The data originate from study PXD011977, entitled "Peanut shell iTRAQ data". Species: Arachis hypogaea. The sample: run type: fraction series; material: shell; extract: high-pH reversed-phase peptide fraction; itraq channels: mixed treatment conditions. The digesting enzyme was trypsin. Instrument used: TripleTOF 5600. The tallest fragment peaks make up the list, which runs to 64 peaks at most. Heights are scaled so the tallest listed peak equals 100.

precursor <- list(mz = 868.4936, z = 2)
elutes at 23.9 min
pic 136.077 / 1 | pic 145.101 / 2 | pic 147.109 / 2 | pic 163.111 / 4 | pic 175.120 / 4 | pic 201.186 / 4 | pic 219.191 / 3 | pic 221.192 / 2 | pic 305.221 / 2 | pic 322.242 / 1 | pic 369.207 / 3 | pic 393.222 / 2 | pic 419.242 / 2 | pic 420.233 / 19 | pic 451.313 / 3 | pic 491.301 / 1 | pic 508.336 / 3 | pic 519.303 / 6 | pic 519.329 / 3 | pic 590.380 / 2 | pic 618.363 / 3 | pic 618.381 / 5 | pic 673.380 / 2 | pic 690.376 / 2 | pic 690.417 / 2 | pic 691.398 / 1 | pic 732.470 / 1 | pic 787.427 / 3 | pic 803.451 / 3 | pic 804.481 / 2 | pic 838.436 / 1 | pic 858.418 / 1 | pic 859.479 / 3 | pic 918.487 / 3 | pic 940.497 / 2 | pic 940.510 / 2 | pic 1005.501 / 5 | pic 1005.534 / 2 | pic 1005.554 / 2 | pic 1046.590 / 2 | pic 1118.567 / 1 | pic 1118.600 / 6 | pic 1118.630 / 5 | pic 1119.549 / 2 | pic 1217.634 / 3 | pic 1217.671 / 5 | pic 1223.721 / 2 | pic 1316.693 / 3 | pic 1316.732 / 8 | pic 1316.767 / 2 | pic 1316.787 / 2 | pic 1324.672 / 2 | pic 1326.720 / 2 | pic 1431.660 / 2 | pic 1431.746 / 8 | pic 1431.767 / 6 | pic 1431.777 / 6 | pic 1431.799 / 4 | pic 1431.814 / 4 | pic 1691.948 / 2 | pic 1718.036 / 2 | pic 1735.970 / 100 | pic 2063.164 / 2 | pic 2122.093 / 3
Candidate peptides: {"(+304.21)-DVVISNNPFISAR": "likely", "(+304.21)-DVVISNNPSIFAR": "unlikely"}
The evidence is split between these peptides.
Peak identities for the first candidate: {"175.120": "y(1)", "420.233": "b(1)", "519.303": "b(2)", "590.380": "a(3)", "618.381": "b(3)", "673.380": "y(6)-NH3", "787.427": "y(7)-NH3", "859.479": "precursor-H2O²⁺", "918.487": "y(8)", "1005.501": "y(9)", "1046.590": "b(7)", "1118.600": "y(10)", "1217.671": "y(11)", "1316.732": "y(12)", "1735.970": "precursor"}